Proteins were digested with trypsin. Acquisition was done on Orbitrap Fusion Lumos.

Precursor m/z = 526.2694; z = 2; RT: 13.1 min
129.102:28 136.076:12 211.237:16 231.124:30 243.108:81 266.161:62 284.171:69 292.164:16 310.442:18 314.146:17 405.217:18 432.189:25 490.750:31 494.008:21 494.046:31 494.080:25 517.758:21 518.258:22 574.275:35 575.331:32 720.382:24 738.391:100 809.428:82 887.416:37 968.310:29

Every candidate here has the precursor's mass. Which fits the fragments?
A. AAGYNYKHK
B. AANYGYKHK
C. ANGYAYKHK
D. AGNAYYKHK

Choice D (AGNAYYKHK). A count of matched b and y ions gives 3 for A, 3 for B, 6 for C and 8 for D.

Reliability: secure
Assigned peaks:
129.102,y(1)-H2O
136.076,imm. Y
243.108,b(3)
266.161,y(2)-H2O
284.171,y(2)
292.164,internal-YK
314.146,b(4)
405.217,y(6)(2+)
490.750,y(8)(2+)
517.758,precursor-NH3(2+)
518.258,precursor-NH3(2+) M+1
575.331,y(4)
738.391,y(5)
809.428,y(6)
887.416,b(8)-H2O